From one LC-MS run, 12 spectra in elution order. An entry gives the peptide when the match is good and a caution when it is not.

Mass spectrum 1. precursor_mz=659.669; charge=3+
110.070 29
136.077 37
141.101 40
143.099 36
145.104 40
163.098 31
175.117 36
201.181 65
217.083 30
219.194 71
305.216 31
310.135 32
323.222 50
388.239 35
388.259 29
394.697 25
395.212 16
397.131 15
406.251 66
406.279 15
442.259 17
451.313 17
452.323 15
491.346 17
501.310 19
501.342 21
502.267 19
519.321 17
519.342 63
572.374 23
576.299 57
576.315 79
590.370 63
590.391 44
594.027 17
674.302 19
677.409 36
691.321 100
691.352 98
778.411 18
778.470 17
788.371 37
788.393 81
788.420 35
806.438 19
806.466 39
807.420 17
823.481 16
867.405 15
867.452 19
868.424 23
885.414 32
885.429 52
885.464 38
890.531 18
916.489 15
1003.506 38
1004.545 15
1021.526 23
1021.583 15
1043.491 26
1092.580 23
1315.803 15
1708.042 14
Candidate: [iTRAQ8plex]-TIASEQSAPPN[Deamidated]SNSIR
Probability: 90%
Next best: [iTRAQ8plex]-TIASEQSAPPNSN[Deamidated]SIR, 5%
Same sequence; the site is what is uncertain.
Taxon: Arachis hypogaea
Assignments under the best match:
y7: 788.39
y5: 576.32
b2: 519.34
y8: 885.43
b3: 590.39
b5: 806.47
y1: 175.12
b4: 677.41
y7²⁺: 394.70
y8-NH3: 868.42
b3-H2O: 572.37
b8: 1092.58
b2-H2O: 501.34
y6-NH3: 674.30
a2: 491.35
b6-H2O: 916.49

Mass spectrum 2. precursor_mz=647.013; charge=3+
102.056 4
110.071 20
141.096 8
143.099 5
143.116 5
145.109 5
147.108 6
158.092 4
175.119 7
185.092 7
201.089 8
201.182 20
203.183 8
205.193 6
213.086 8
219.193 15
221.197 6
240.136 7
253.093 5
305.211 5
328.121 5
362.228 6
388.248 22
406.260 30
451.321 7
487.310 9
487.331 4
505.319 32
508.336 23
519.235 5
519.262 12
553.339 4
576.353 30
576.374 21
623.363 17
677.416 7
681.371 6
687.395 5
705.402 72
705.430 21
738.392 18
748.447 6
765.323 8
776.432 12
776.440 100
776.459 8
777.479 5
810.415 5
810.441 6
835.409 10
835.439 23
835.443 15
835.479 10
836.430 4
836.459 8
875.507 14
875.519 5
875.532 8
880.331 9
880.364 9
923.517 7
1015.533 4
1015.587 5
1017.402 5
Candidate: [iTRAQ8plex]-TVAEAVASAPDN[Deamidated]GK[iTRAQ8plex]
Probability: 99%
Taxon: Arachis hypogaea
Assignments:
b5: 776.44
b4: 705.40
b2: 505.32
b1: 406.26
y2: 508.34
b3: 576.37
y4: 738.39
y3: 623.36
y5: 835.44
b2-H2O: 487.31
int PD: 213.09
int PD-CO: 185.09
y1: 451.32
a5: 748.45
cleaved tag: 305.21
b8-H2O: 1015.59
b6: 875.52
b4-H2O: 687.40
E immonium: 102.06

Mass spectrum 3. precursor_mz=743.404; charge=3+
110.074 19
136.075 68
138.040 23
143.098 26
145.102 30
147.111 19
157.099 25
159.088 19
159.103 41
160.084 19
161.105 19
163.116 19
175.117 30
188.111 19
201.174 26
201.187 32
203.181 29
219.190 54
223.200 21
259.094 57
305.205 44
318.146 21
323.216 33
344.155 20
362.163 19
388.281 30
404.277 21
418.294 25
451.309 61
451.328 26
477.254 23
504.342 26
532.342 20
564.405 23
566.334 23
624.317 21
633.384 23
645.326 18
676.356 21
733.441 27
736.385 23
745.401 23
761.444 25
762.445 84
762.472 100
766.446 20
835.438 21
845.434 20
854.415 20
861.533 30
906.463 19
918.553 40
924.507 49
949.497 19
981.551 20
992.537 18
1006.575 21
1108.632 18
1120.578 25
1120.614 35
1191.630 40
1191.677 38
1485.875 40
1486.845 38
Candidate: K[iTRAQ8plex]AEQYLADSGVPYTIIR
Probability: 98%
Assignments:
y6: 762.45
Y immonium: 136.08
b5: 924.51
y8: 918.55
y11: 1191.63
y10: 1120.61
y7: 861.53
y1: 175.12
b2: 504.34
b4: 761.44
b3: 633.38
b7: 1108.63

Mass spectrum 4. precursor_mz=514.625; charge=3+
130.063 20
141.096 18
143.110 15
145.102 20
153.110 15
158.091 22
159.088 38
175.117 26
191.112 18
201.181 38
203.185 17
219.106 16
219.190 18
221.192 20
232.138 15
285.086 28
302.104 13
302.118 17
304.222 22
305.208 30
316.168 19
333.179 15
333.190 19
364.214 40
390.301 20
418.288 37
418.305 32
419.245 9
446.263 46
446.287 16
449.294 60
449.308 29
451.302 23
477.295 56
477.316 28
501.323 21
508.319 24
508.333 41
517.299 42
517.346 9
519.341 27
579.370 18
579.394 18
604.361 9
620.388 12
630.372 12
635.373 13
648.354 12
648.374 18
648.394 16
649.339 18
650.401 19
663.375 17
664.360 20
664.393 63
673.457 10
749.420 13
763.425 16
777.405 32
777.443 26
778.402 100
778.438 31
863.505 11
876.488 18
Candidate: [iTRAQ8plex]-LTEEVFAITGR as its M+2 isotope
Probability: 99%
Assignments:
y4: 446.26
y5: 517.30
b1: 418.31
cleaved tag: 305.21
b2: 519.34
b4: 777.44
y1: 175.12
y1-NH3: 158.09
b2-H2O: 501.32
y6: 664.36
a1: 390.30
y3: 333.19
y3-NH3: 316.17
b5: 876.49
y7: 763.43
b3: 648.39
y2: 232.14
a3: 620.39
b3-H2O: 630.37

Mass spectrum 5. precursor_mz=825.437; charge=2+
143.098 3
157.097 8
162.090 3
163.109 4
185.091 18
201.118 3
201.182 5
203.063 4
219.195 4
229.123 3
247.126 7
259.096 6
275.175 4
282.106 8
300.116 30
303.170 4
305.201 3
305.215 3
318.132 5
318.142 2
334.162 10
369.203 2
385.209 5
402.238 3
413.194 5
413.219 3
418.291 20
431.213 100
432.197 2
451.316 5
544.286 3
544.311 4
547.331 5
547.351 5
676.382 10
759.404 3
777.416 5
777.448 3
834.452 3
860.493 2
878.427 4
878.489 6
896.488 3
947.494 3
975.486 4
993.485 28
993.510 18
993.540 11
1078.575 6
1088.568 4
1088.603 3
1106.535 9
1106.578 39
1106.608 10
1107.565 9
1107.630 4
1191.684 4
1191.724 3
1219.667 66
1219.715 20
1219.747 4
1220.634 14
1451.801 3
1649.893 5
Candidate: [iTRAQ8plex]-IEETTN[Deamidated]LIPSDI
Probability: 99%
Assignments:
y4: 431.21
b8: 1219.67
b7: 1106.58
int PSD: 300.12
b1: 418.29
b6: 993.51
int PS: 185.09
b3: 676.38
y3: 334.16
int PS-CO: 157.10
int PSD-H2O: 282.11
y2: 247.13
b5: 878.49
b2: 547.33
b4: 777.42
b7-H2O: 1088.57
b6-H2O: 975.49
y2-H2O: 229.12

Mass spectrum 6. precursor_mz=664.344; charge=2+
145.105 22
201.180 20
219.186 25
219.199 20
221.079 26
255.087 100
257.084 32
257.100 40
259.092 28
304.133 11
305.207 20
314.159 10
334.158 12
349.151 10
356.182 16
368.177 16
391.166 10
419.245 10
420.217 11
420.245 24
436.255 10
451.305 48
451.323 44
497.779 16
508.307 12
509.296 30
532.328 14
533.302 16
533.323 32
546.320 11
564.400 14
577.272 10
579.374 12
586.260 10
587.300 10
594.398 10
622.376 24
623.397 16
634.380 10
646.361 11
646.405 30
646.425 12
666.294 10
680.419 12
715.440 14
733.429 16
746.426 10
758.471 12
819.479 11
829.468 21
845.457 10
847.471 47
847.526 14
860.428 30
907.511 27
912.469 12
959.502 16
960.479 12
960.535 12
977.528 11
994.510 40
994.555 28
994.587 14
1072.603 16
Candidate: [iTRAQ8plex]-DLISNFLSD
Probability: 99%
Assignments:
b5: 847.47
b2: 533.32
b3: 646.41
b6: 994.56
y2: 221.08
b1: 420.25
b5-H2O: 829.47
b4: 733.43
b4-H2O: 715.44
y3: 334.16
b6-NH3: 977.53
y5-H2O: 577.27
int SNF: 349.15

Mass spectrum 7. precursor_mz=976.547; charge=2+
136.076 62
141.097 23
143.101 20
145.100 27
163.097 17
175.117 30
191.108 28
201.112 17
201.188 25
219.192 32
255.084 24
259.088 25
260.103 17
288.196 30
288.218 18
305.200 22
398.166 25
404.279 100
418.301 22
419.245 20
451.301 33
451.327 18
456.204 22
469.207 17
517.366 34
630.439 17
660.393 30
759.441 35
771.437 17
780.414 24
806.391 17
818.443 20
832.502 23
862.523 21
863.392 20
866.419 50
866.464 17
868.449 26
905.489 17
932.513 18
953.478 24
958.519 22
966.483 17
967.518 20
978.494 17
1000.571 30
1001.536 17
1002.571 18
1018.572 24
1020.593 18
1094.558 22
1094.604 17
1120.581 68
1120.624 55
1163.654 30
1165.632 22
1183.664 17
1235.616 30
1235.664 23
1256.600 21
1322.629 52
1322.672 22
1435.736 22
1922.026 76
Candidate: [iTRAQ8plex]-VILSN[Deamidated]AAAAFAGMVVGR
Probability: 75%
Assignments:
b1: 404.28
y12: 1120.58
b2: 517.37
y1: 175.12
y13: 1235.62
b5: 832.50
y14: 1322.67
y15: 1435.74
b3: 630.44

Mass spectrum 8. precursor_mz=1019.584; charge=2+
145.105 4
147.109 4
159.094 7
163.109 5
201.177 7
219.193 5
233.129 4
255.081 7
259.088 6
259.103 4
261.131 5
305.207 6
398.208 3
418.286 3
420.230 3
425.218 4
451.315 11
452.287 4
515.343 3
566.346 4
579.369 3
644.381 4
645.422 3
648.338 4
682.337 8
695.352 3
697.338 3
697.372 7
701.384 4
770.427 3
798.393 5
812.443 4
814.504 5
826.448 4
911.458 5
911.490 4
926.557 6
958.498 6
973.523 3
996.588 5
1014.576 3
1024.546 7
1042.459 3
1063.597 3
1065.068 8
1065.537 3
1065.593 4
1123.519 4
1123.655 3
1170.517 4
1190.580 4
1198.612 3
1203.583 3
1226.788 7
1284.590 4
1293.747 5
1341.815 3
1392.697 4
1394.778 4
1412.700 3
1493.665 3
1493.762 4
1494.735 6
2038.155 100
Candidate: [iTRAQ8plex]-PIEGLTVLVDMDK[iTRAQ8plex]
Probability: 99%
Assignments:
prec: 2038.16
y1: 451.32
y3: 697.37
y6: 1024.55
b9: 1226.79
b7-H2O: 996.59
b5: 814.50
b3: 644.38
y5: 911.49
y10: 1394.78
y2: 566.35
b2: 515.34
b10: 1341.82
y7: 1123.66

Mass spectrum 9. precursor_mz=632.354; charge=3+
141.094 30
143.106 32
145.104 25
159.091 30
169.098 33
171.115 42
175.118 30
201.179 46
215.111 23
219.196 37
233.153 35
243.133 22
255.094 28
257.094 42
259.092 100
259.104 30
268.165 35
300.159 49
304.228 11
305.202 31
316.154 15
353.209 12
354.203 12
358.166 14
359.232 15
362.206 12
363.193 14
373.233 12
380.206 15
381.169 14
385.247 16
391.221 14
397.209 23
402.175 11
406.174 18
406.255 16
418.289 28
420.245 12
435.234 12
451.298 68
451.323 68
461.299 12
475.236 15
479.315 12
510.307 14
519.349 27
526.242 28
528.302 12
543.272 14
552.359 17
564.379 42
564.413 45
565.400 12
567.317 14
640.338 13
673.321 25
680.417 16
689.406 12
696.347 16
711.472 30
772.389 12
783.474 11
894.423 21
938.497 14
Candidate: IGEIPAVEEFVFLK[iTRAQ8plex]
Probability: 70%
Assignments:
y1: 451.32
b3: 300.16
y2: 564.41
b2: 171.12
y3: 711.47
b7: 680.42
b9: 938.50
b5: 510.31
y5²⁺: 479.32

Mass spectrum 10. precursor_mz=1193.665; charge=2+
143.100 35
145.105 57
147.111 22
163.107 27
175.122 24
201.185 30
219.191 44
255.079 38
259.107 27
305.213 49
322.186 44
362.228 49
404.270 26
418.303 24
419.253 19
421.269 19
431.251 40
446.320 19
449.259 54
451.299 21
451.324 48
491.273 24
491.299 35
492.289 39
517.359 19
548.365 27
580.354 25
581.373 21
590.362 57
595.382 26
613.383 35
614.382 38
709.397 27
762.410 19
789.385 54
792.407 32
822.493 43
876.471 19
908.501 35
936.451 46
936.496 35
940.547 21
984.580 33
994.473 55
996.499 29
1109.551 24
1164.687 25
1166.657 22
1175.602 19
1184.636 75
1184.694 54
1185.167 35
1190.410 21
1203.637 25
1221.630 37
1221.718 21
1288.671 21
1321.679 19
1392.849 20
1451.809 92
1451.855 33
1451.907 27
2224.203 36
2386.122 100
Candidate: [iTRAQ8plex]-WVSDSDIITQILEEK[iTRAQ8plex] as its M+2 isotope
Probability: 99%
Assignments:
b2: 590.36
b6: 994.47
cleaved tag: 305.21
y1: 451.32
y4: 822.49
b1: 491.30
b4: 792.41
y3: 709.40
y7: 1164.69
y2: 580.35
b9: 1321.68

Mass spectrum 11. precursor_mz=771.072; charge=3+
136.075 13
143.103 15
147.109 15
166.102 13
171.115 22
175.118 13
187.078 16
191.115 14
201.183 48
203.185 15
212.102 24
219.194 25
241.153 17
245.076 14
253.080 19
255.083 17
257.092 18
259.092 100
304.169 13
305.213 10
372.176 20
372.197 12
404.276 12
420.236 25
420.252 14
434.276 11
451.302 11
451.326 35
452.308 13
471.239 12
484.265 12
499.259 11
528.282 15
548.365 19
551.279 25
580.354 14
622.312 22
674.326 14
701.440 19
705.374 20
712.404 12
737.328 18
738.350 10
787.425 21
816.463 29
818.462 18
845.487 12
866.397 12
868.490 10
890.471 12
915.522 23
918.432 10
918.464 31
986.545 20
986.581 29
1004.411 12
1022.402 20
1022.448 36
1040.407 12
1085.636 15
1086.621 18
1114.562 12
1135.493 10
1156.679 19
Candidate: [iTRAQ8plex]-DMADESSIAVAVN[Deamidated]NLVSLR as its M+2 isotope
Probability: 40%
Assignments:
b7-H2O: 1022.45
y7: 816.46
y9: 986.58
b2: 551.28
b1: 420.24
y8: 915.52
b3: 622.31
y11: 1156.68
y6: 701.44
y10: 1085.64
y1: 175.12
b5: 866.40
cleaved tag: 305.21

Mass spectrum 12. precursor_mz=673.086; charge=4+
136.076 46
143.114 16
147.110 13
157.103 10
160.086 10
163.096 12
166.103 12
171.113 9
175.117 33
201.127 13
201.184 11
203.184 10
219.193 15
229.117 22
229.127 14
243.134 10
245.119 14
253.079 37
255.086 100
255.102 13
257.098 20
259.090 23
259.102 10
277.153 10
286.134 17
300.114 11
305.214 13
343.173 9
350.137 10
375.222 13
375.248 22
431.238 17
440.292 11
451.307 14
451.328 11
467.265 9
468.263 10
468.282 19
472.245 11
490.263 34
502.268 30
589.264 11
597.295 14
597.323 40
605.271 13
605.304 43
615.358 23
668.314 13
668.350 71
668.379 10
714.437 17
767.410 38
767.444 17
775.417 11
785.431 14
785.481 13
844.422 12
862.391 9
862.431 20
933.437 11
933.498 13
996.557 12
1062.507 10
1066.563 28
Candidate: [iTRAQ8plex]-YEAVIDAYLDGLEASGLN[Deamidated]DLSR
Probability: 70%
Assignments:
b3: 668.35
Y immonium: 136.08
b2: 597.32
b4: 767.41
y4: 490.26
y1: 175.12
b7: 1066.56
y8: 862.43
b1: 468.28
cleaved tag: 305.21
y8-H2O: 844.42
y4-H2O: 472.25
int DAY: 350.14
y10: 1062.51

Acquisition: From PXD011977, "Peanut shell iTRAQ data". Origin (species): Arachis hypogaea. Conditions of this sample: run type: fraction series; material: shell; extract: high-pH reversed-phase peptide fraction; itraq channels: mixed treatment conditions. The protein sample was treated with trypsin for digestion. Which instrument? TripleTOF 5600.